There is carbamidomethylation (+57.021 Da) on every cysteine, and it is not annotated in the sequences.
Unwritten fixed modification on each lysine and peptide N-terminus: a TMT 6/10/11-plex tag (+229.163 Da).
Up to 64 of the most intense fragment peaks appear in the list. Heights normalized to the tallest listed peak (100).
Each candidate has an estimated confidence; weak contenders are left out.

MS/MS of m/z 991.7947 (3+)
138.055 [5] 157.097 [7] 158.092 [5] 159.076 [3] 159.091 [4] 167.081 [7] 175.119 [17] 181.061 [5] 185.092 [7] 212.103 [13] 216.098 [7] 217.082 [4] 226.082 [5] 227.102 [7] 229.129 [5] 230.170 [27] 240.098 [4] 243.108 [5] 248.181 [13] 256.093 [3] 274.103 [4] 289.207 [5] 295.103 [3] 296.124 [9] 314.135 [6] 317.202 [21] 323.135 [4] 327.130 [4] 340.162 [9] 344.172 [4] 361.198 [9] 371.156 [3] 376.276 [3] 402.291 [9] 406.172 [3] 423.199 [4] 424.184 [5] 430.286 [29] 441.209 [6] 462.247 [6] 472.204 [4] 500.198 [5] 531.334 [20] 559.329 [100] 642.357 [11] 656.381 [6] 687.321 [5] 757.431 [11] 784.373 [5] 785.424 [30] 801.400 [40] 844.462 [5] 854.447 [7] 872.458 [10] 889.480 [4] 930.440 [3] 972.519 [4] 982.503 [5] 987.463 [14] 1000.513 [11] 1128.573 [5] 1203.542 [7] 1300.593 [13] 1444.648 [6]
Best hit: SLEPESQQNSAEGSPSEGEPNQTWR - very high, 99%
Molecular formula: C120[13C]4H190N35[15N]O49
Theoretical neutral mass: 2972.3587 Da
Bond coverage: 17 of 24
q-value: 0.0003
Species: Rattus norvegicus
Residues the ladder does not order: N9-E12, G13-S14, S16-E17, P20-Q22
Peaks accounted for: 157.097: int. SP-CO, 158.092: y1-NH3, 159.076: int. SA, 159.091: immonium W, 167.081: int. SP-H2O, 175.119: y1, 185.092: int. SP, 212.103: int. PN, 216.098: int. SQ, 217.082: int. ES, 227.102: int. EP, 230.170: whole tag, 243.108: int. QN, 256.093: int. EGS-H2O, 274.103: int. EGS, 289.207: a1, 296.124: int. PES-H2O, 314.135: int. PES, 317.202: b1, 340.162: int. PNQ, 344.172: y2-NH3, 361.198: y2, 371.156: int. EGSP, 402.291: a2, 430.286: b2, 441.209: int. PNQT, 462.247: y3, 500.198: int. PSEGE, 531.334: a3, 559.329: b3, 656.381: b4, 687.321: y5-NH3, 757.431: a5, 784.373: y6-NH3, 785.424: b5, 801.400: y6, 844.462: a6, 854.447: b6-H2O, 872.458: b6, 930.440: y7, 972.519: a7, 982.503: b7-H2O, 987.463: y8, 1000.513: b7, 1128.573: b8, 1203.542: y10, 1300.593: y11, 1444.648: y13

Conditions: Taxonomy: Rattus norvegicus. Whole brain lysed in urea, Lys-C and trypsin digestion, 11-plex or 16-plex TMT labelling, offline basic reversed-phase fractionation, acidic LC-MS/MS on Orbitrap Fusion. Recorded for this sample: material: whole brain. Proteins were cut into peptides with trypsin. Instrument: Orbitrap Fusion (fragmentation by HCD).